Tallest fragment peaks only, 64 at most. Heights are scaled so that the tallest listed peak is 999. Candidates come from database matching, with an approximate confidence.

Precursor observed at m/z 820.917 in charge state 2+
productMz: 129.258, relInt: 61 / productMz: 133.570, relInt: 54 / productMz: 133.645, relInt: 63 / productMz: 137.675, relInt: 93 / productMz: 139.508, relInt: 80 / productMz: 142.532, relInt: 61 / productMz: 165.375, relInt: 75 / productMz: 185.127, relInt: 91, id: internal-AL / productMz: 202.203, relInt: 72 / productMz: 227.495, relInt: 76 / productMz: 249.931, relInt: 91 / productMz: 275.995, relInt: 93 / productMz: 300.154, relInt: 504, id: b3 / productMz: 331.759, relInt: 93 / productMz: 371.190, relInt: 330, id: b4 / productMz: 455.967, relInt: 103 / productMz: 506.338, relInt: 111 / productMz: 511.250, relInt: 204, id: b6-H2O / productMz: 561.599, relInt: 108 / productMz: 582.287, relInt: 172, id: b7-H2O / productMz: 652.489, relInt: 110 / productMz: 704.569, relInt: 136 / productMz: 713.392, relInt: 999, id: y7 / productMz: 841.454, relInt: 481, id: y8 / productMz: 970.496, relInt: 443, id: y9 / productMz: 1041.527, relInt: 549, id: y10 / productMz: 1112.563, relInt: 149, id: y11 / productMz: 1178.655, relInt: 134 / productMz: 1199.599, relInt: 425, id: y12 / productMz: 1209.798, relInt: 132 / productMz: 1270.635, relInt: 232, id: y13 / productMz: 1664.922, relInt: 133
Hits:
- DALAASAAEQPAAEVAR, 99%
PTMs: none | Molecular formula: C68H113N21O26 | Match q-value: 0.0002 | From protein: Transmembrane protein (THSYN_18615, A0A2K8UAZ8) | Residues: 202-218 | Taxon: Candidatus Thiodictyon | Observed mass: 1639.819 Da | Residues the ladder does not order: D1-L3, P11-R17

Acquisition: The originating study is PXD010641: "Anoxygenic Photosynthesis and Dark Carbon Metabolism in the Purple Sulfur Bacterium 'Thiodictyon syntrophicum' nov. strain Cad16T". Organism of origin: Candidatus Thiodictyon syntrophicum str. Cad16. Recorded for this sample: strain: Cad16T; genome: GCA_002813775.1; material: cells from in situ dialysis bag culture; medium: autotrophic Pfennig's medium II; setting: Lake Cadagno chemocline, in situ. Enzyme used for proteolysis: trypsin. Fragmentation by HCD; spectra measured on Q Exactive.